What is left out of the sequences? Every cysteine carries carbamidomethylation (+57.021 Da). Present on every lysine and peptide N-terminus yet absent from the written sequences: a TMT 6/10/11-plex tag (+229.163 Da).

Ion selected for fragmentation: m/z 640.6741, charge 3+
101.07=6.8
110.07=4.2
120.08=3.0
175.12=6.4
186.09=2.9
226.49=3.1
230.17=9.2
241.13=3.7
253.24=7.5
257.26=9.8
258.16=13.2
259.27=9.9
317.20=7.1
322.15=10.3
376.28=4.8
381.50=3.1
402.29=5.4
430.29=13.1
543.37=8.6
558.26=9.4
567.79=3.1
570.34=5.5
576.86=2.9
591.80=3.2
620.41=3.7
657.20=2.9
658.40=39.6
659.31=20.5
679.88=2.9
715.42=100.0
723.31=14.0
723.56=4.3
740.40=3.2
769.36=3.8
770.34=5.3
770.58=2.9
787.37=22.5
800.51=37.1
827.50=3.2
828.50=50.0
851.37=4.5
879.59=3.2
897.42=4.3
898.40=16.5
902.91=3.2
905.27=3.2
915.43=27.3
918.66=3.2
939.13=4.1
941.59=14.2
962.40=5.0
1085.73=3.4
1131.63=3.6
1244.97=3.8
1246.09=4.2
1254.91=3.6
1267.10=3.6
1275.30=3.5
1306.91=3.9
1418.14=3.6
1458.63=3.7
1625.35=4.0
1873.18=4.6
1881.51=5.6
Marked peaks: 175.12 (y1), 322.15 (y2), 723.31 (y6), 851.37 (y7), 317.20 (b1), 430.29 (b2), 543.37 (b3), 658.40 (b4), 715.42 (b5), 828.50 (b6), 941.59 (b7), 258.16 (y2-CH4SO), 558.26 (y5-CH4SO), 659.31 (y6-CH4SO), 787.37 (y7-CH4SO), 915.43 (y8-CH4SO), 962.40 (y8-NH3), 402.29 (a2), 800.51 (a6), 186.09 (AN internal), 101.07 (immonium Q), 230.17 (intact tag)
Proposed peptide: SLIDGILQQTANDM(ox)R [almost certain, 99%]
Modifications: oxidation on M14
Formula: C77[13C]4H139N22[15N]O28S
Mass error: +1.0 ppm
Explained intensity: 70%
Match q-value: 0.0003
Protein: Tektin (MGAL_10B025588, A0A8B6GPN2)
Position in protein: 240-254
Taxon: Mytilus galloprovincialis
Residues the ladder does not order: T10-D13

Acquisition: The sample derives from Mytilus galloprovincialis. Mediterranean mussels were exposed for 7 and 28 days to seawater (control), an acetone solvent control, or 10 µg/L of the flame retardant TDCPP, and their gill proteomes were compared. Gill protein pools from the six treatments were labelled with TMT 6-plex, with one pool per treatment in each of three multiplexed experiments. Each experiment was split into eight high-pH reversed-phase fractions. Sample details: run type: fraction series; material: gills; mixed conditions: control, solvent control (acetone) and TDCPP 10 µg/L at 7 and 28 days; extract: high pH reversed-phase peptide fraction; fraction: fraction 6. The proteins underwent trypsin digestion. What were the spectra measured on? LTQ Orbitrap Elite.